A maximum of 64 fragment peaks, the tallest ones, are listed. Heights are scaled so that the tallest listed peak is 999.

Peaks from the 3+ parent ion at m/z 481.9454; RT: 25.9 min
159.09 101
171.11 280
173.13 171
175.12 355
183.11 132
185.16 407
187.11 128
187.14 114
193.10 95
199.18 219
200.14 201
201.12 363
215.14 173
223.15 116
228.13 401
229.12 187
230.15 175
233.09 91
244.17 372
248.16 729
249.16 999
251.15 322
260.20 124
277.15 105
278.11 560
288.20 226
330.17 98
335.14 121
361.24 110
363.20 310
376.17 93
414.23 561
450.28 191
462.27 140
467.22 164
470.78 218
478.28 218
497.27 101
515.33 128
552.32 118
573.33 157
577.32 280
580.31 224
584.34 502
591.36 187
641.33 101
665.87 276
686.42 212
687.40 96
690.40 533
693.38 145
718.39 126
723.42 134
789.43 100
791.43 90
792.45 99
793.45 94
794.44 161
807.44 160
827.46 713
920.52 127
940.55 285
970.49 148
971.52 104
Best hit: IYGGILHLSEITK
Certainty: confident, 99%
Competing matches: none
Mods: none
Chemical formula: C67H110N16O19
Monoisotopic mass: 1442.8133 Da
Precursor mass error: +0.7 ppm
Share of listed intensity explained: 45%
Bond coverage: 8 of 12
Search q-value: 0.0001
Neutral mass: 1442.814 Da
Fragment matches:
228.13: GGI internal
230.15: y2-H2O
248.16: y2
249.16: a2
277.15: b2
278.11: YGG internal
330.17: LSE internal
361.24: y3
414.23: y7 2+
467.22: HLSE internal
470.78: y8 2+
577.32: y5
584.34: y11 2+
665.87: y12 2+
690.40: y6
827.46: y7
940.55: y8

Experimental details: Protease for the digest: trypsin. Setup: Orbitrap Exploris 240, HCD.